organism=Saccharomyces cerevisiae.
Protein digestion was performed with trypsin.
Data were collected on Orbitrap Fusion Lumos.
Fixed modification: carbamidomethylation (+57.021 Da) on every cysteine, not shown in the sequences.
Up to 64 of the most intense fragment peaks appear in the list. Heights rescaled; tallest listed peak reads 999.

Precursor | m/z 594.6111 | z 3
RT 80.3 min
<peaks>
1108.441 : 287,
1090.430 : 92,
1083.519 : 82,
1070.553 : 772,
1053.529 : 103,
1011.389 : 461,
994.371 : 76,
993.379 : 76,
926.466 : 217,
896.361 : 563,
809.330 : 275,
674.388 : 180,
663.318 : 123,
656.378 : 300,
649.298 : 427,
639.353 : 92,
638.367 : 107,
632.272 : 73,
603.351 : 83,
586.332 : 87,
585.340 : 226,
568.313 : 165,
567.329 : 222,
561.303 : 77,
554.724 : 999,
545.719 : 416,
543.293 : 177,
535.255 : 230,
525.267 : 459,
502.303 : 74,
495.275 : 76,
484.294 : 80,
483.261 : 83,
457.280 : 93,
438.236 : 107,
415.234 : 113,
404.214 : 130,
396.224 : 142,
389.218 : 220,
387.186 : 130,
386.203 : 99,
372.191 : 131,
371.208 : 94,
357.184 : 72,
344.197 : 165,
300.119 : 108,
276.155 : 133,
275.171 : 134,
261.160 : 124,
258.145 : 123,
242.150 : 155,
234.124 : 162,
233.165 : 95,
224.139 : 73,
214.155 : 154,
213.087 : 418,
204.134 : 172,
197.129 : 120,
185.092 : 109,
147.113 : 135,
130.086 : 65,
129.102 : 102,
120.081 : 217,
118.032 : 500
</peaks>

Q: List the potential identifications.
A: QLFLTAPDSCNMQEK (99%)

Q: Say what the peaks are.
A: {"120.081": "imm(F)", "129.102": "y1-H2O", "130.086": "y1-NH3", "147.113": "y1", "185.092": "internal-PD-CO", "213.087": "internal-PD", "214.155": "a2", "224.139": "b2-H2O", "233.165": "internal-LF-CO", "242.150": "b2", "258.145": "y2-H2O", "261.160": "internal-LF", "276.155": "y2", "300.119": "internal-PDS", "371.208": "b3-H2O", "372.191": "b3-NH3", "386.203": "y3-H2O", "387.186": "y3-NH3", "389.218": "b3", "404.214": "y3", "484.294": "b4-H2O", "502.303": "b4", "535.255": "y4", "545.719": "y9-H2O++", "554.724": "y9++", "585.340": "b5-H2O", "603.351": "b5", "632.272": "y5-NH3", "649.298": "y5", "656.378": "b6-H2O", "674.388": "b6", "809.330": "y6", "896.361": "y7", "993.379": "y8-H2O", "1011.389": "y8", "1090.430": "y9-H2O", "1108.441": "y9"}

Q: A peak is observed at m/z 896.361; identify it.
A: For m/z 896.361, the assignment is y7: the last 7 residues (SCNMQEK), charge 1+.